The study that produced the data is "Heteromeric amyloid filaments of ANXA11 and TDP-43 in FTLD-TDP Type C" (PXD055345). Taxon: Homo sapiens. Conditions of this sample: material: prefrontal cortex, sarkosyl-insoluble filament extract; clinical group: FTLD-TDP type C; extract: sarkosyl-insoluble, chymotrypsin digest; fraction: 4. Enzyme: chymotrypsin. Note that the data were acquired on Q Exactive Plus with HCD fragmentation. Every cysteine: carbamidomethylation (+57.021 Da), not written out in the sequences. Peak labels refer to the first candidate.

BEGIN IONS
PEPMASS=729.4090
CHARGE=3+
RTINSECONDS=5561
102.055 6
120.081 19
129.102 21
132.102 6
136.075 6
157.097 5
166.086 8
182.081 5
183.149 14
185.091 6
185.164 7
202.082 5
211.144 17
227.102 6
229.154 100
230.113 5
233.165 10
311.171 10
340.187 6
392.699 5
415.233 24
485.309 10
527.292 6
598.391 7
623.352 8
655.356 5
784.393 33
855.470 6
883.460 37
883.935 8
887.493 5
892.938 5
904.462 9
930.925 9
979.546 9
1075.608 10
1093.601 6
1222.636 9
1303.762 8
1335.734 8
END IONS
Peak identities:
132.102: y1 +L
229.154: y2 +P
1303.762: y12
527.292: b5
655.356: b6 +Q
784.393: b7 +E
392.699: b7 2+
883.460: b8 +V
1093.601: b10 +PI
1222.636: b11 +E
1335.734: b12 +I
887.493: b16 2+
979.546: b18 2+ +PS
211.144: y2-H2O
855.470: a8
157.097: int PS-CO
185.091: int PS
311.171: int PVN
340.187: int PIE
102.055: imm E
Match: N[Deamidated]RIAAQEVPIEIKPVNPSPL 0.90 or NRIAAQ[Deamidated]EVPIEIKPVNPSPL 0.10
Theoretical neutral mass: 2185.2107 Da
Mass error: -2.5 ppm
Explained intensity: 60%
Backbone bonds with an ion: 10 of 19
Source protein: Acyl-coenzyme A thioesterase 8 (ACOT8, O14734)
Protein positions: 176-195
Taxon: Homo sapiens
Residues whose order the peaks leave open: N1-A5, P9-I10, K13-N16, P17-S18